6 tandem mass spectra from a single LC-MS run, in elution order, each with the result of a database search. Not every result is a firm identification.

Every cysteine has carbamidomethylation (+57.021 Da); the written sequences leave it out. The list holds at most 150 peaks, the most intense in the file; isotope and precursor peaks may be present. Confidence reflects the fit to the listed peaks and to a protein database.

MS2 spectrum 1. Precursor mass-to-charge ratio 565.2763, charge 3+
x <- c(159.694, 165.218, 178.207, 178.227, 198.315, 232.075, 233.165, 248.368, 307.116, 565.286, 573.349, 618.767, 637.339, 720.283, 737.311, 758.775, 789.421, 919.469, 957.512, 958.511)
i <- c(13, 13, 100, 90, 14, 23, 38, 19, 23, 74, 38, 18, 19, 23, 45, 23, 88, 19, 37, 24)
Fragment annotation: y4 573.349 | y6 +TD 789.421 | y8 +PA 957.512 | b6 737.311 | b6-NH3 720.283 | a2 233.165 | internal-AC 232.075 | y8 iso1 958.511
Ranked matches:
1. LFACMNPATDVGK(gg)R, about even, 60%
Precursor neutral mass: 1692.807 Da

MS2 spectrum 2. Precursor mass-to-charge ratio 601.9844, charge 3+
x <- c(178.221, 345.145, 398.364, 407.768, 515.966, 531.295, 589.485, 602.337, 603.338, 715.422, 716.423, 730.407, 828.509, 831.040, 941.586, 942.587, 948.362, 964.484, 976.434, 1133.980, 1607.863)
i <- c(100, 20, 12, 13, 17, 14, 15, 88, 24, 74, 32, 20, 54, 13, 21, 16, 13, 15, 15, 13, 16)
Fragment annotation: y3 +NK(gg)R 531.295 | y5 +IA 715.422 | y6 +L 828.509 | y7 +L 941.586 | y12^2+ 730.407 | b4 345.145 | b10 976.434 | y5 iso1 716.423 | y7 iso1 942.587
Ranked matches:
1. AGDTLSGTCLLIANK(gg)R, highly likely, 90%
Chemical formula: C74H130N24O26S; Calculated monoisotopic mass: 1802.9309 Da; Explained intensity: 44%; Protein match: Histone-arginine methyltransferase CARM1 (CARM1, Q86X55); Species: Homo sapiens; Precursor neutral mass: 1802.931 Da; Residues the ladder does not order: A1-T4, L5-C9, I12-A13, N14-R16

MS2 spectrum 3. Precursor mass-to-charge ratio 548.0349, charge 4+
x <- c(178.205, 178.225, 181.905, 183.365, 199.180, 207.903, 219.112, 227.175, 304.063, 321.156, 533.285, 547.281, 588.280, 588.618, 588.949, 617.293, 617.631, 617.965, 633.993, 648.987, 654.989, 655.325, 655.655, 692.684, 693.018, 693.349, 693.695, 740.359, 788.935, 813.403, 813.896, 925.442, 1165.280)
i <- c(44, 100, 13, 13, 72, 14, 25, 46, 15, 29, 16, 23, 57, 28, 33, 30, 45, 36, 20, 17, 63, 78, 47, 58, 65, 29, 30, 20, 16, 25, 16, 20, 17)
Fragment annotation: y11^2+ 813.403 | y12^3+ +H 588.280 | y13^2+ +S 925.442 | y13^3+ 617.293 | y14^3+ +L 654.989 | y15^3+ +L 692.684 | b2 +IL 227.175 | b11-H2O^2+ 740.359 | a2 199.180 | y12^3+ iso1 588.618 | y12^3+ iso2 588.949 | y13^3+ iso1 617.631 | y13^3+ iso2 617.965 | y14^3+ iso1 655.325 | y14^3+ iso2 655.655 | y15^3+ iso1 693.018 | y15^3+ iso2 693.349
Ranked matches:
1. ILLSHFNWDK(gg)EKLM(ox)ER, about even, 55%
2. ILLSHFNWDKEK(gg)LM(ox)ER, less likely, 35%
Protein match: E3 ubiquitin-protein ligase ARIH1 (ARIH1, Q9Y4X5); Species: Homo sapiens; Precursor neutral mass: 2188.110 Da

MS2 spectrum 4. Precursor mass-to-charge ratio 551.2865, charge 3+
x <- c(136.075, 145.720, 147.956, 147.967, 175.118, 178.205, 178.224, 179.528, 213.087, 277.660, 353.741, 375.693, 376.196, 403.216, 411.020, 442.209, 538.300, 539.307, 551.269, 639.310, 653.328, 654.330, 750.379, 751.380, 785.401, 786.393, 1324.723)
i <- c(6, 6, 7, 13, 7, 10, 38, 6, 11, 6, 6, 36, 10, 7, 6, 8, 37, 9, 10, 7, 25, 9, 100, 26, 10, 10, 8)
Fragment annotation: y1 +R 175.118 | y4 +IYS 538.300 | y5 +D 653.328 | y6 +P 750.379 | y6^2+ 375.693 | b5-NH3 639.310 | b6-H2O 785.401 | internal-PD 213.087 | Imm-Y 136.075 | y6^2+ iso1 376.196 | y4 iso1 539.307 | y5 iso1 654.330 | y6 iso1 751.380
Ranked matches:
1. QDK(gg)AVFVPDIYSR, highly likely, 90%
Chemical formula: C74H114N20O23; Calculated monoisotopic mass: 1650.8366 Da; Explained intensity: 68%; Protein match: E3 UFM1-protein ligase 1 (UFL1, O94874); Species: Homo sapiens; Precursor neutral mass: 1650.838 Da; Residues the ladder does not order: Q1-V7, I10-S12

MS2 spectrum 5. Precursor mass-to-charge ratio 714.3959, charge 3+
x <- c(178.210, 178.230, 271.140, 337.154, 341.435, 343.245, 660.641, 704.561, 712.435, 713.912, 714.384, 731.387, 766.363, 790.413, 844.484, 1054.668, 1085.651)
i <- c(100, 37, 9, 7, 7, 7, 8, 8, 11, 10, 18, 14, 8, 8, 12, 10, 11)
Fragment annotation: y4 731.387 | y5 +I 844.484 | b6 712.435
Ranked matches:
1. KQQTIILDDELIQWK(gg)R, about even, 60%
Precursor neutral mass: 2140.166 Da

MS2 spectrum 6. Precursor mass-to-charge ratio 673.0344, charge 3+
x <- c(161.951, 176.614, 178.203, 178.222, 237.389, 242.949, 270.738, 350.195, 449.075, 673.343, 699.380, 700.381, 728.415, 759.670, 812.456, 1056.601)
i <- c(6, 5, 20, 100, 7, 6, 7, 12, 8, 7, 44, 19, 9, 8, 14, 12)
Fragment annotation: y6 699.380 | y6^2+ 350.195 | y7 +L 812.456 | y9 +MI 1056.601 | y6 iso1 700.381
Ranked matches:
1. TSAFIAGAK(gg)MILPEGIQR, about even, 60%
Precursor neutral mass: 2016.081 Da

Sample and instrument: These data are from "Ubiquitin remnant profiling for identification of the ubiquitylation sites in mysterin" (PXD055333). The biological material was derived from Homo sapiens. Conditions of this sample: strain: HEK293T; material: cells; extract: K-ε-GG ubiquitin remnant peptide enrichment. Enzyme used for proteolysis: trypsin. Which instrument and fragmentation? Orbitrap Fusion Lumos and HCD.